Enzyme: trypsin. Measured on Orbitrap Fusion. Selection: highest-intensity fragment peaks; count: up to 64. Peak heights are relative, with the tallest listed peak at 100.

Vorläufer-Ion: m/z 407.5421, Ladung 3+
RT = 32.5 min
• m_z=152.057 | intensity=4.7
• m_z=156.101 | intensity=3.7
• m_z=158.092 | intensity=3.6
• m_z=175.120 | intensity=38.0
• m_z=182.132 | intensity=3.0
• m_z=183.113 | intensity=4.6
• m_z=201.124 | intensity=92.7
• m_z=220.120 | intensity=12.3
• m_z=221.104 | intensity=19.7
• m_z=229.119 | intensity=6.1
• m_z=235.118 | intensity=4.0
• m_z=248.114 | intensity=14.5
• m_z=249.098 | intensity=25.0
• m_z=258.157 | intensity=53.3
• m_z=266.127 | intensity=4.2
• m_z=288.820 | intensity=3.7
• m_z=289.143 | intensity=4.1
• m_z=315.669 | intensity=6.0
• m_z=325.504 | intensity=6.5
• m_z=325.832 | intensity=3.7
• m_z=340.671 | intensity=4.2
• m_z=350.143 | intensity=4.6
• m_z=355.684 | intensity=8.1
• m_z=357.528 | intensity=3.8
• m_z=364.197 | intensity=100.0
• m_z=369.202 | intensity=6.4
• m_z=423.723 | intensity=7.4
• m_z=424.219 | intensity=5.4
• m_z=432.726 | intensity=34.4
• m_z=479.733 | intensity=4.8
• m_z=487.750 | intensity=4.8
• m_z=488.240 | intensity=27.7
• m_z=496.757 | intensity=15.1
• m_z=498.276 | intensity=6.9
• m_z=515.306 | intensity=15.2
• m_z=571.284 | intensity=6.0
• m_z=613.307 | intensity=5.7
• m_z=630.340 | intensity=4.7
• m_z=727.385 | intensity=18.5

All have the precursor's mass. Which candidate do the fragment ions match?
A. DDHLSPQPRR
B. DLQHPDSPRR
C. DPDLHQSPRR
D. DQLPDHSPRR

Option: B; peptide: DLQHPDSPRR.

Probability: 99%
Fragment assignments:
| m/z | ion |
|---|---|
| 364.197 | y(6)++ |
| 201.124 | a(2) |
| 258.157 | y(4)++ |
| 175.120 | y(1) |
| 432.726 | y(7)++ |
| 488.240 | y(8)-NH3++ |
| 727.385 | y(6) |
| 515.306 | y(4) |
| 496.757 | y(8)++ |
| 355.684 | y(6)-NH3++ |
| 423.723 | y(7)-H2O++ |
| 498.276 | y(4)-NH3 |
| 369.202 | y(9)+++ |
| 229.119 | b(2) |
| 315.669 | y(5)++ |
| 613.307 | y(5)-NH3 |
| 487.750 | y(8)-H2O++ |
| 630.340 | y(5) |
| 266.127 | int. QH |
| 235.118 | int. HP |
| 288.820 | y(7)+++ |
| 158.092 | y(1)-NH3 |